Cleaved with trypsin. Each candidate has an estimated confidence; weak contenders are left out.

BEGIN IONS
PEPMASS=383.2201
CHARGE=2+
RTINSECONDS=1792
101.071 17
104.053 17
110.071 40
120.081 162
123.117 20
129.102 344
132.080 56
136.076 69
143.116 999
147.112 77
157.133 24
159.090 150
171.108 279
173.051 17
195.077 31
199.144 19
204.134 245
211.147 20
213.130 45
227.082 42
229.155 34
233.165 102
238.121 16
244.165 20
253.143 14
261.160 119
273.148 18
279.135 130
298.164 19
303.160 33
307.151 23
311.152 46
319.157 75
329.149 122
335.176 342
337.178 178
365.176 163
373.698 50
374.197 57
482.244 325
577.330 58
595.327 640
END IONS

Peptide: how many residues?
Number of residues: 7.

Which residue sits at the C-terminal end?
It is lysine (K).

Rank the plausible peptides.
AVLFMGK (confidence 95%)

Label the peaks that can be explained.
ion	m/z
imm(M)	104.053
imm(F)	120.081
y1-H2O	129.102
a2	143.116
y1	147.112
y2	204.134
internal-LF-CO	233.165
internal-LF	261.160
y5++	298.164
y3	335.176
y4	482.244
y5	595.327

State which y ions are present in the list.
y1, y2, y3, y4 and y5.